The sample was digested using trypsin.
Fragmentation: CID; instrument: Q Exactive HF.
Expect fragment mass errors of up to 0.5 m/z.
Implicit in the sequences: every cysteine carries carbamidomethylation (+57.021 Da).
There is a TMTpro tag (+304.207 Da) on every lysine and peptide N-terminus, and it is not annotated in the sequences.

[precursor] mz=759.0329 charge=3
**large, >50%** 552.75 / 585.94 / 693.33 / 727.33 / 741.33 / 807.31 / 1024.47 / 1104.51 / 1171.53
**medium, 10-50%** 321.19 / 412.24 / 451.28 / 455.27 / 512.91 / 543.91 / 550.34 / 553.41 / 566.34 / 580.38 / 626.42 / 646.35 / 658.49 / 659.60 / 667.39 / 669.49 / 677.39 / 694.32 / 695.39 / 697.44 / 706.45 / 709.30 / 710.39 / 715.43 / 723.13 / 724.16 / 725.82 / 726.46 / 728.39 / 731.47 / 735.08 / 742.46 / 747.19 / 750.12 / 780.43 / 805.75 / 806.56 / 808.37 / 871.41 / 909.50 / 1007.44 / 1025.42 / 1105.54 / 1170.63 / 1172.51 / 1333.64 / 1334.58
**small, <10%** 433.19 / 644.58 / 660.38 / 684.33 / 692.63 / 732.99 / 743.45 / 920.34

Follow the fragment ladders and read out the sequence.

At charge 3+, a precursor m/z of 759.0329 gives a neutral mass of 2274.077 Da.

y series, reading in from the C-terminus, initial value water plus a proton (19.018):
y(n) 693.33: +674.31 = a gap of unknown composition
y(n) 807.31: +113.98 = N
y(n) 920.34: +113.03 = L/I
y(n) 1007.44: +87.10 = S
y(n) 1104.51: +97.07 = P
From the final y ion to the full peptide (MH+): 1170.57 = a gap of unknown composition

b ladder (N-terminus first), start = proton (1.007):
b1 433.19: +432.18 = Q with the terminal +304.21
b2 580.38: +147.19 = F
b3 709.30: +128.92 = E
b4 780.43: +71.13 = A
b5 909.50: +129.07 = E
b6 1024.47: +114.97 = D
b7 1171.53: +147.06 = F

These singly charged ions give only part of the sequence: QFEAEDFPSLN<674.31>. Leu and Ile weigh the same, so both are written L.

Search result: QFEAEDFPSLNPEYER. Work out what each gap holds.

674.31 = PEYER (calculated 674.302)
The whole peptide comes to 2274.077 Da, against 2274.077 measured.

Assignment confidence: 99%
Identified fragments:
  433.19 b1+
  543.91 y9-H2O++
  552.75 y9++
  580.38 b2+
  626.42 y10++
  669.49 b9-H2O++
  693.33 y5+
  694.32 y5+ iso1
  709.30 b3+
  710.39 b3+ iso1
  725.82 b10-H2O++
  735.08 b10++
  780.43 b4+
  807.31 y6+
  808.37 y6+ iso1
  909.50 b5+
  920.34 y7+
  1007.44 y8+
  1024.47 b6+
  1025.42 b6+ iso1
  1104.51 y9+
  1105.54 y9+ iso1
  1171.53 b7+
  1172.51 b7+ iso1